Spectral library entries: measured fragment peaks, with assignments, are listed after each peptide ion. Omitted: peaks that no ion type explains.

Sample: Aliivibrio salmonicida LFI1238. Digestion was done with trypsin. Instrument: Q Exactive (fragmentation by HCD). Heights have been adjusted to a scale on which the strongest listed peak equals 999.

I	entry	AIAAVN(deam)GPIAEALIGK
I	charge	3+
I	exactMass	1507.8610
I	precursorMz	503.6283
MZ Intensity Annotation
157.134 999 a2
185.129 415 b2
204.134 321 y2
701.419 266 y7
317.218 199 y3
272.124 164 internal VN(deam)G
256.165 148 b3
143.082 144 internal AA
129.102 143 y1-H2O
183.149 142 internal PI-CO
501.340 136 y5
630.382 135 y6
385.208 120 internal IAEA
143.118 116 internal AV-CO
201.087 116 internal AE
147.113 95 y1
598.320 86 b7
155.082 79 internal GP
314.171 78 internal IAE
327.203 72 b4
115.087 71 internal AA-CO
186.124 67 y2-H2O
430.302 67 y4
211.144 67 internal PI
242.150 61 internal AAV
814.503 59 y8
173.092 57 internal AE-CO
130.086 53 y1-NH3
1083.603 52 y11
171.113 50 internal AV
456.281 49 y9^2
911.556 45 y9
357.177 45 internal AAVN(deam)
215.103 42 internal VN(deam)
482.263 39 internal PIAEA
968.578 36 y10
127.087 35 internal GP-CO
187.108 34 y2-NH3
268.165 30 internal GPI
299.207 29 y3-H2O
270.109 28 internal N(deam)GP
282.181 27 internal PIA
612.373 25 y6-H2O
426.271 21 b5
END
Chance of being right: 0.99